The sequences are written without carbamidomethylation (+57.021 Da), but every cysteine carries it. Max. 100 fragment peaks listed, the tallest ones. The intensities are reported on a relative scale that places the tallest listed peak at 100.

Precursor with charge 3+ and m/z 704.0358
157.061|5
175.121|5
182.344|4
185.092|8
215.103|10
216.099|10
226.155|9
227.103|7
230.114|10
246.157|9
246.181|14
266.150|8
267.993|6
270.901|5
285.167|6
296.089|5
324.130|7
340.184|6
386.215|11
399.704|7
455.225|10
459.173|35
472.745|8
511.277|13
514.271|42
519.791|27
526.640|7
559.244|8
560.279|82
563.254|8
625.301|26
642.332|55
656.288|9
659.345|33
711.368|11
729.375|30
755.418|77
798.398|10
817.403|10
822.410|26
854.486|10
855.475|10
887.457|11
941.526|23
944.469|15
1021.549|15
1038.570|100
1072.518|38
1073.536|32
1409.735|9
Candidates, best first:
1) KPELSSSSQQPSVIQQRPN, 99%
Chemical formula: C88H148N28O32
Monoisotopic mass: 2109.0814 Da
Share of listed intensity explained: 60%
Bond coverage: 11 of 18
Source protein: Zinc finger protein 609 (ZNF609, O15014)
Species: Homo sapiens
Observed mass: 2109.086 Da
Stretches of unproven order: K1-P2, E3-S7, S8-Q9, P18-N19
Fragment assignments: int(PS) (185.09) | int(SQ) (216.10) | b2 (226.16) | int(PE) (227.10) | y2 (230.11) | int(QR) (285.17) | y3 (386.22) | b8-H2O^2 (399.70) | y9-NH3^2 (511.28) | y4 (514.27) | y9^2 (519.79) | y5-NH3 (625.30) | y5 (642.33) | b7-H2O (711.37) | b7 (729.38) | y6 (755.42) | b8-H2O (798.40) | y7 (854.49) | y8 (941.53) | b9 (944.47) | y9-NH3 (1021.55) | y9 (1038.57) | b10 (1072.52)

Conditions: Organism of origin: Homo sapiens. Peptide fragmentation: HCD.